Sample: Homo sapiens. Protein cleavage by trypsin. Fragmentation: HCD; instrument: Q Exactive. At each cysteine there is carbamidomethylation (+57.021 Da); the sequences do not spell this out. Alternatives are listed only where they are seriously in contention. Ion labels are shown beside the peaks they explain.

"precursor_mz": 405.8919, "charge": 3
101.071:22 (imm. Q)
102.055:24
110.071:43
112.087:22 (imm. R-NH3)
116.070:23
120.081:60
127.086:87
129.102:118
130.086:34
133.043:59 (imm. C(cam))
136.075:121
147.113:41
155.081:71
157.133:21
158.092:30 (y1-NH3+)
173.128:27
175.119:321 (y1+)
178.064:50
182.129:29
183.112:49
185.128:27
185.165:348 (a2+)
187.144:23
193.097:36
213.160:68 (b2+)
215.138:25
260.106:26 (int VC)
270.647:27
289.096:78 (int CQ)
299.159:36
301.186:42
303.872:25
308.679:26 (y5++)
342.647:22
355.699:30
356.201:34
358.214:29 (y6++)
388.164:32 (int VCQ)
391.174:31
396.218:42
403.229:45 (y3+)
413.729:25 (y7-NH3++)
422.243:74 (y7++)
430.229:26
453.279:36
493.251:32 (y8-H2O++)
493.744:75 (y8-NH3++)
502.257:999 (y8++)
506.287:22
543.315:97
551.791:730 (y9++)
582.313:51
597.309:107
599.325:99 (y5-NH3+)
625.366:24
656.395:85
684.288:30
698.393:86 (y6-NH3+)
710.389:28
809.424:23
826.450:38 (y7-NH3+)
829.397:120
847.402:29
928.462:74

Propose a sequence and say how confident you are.
IVCQVGRLDR, secure, 99%

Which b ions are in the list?
b2.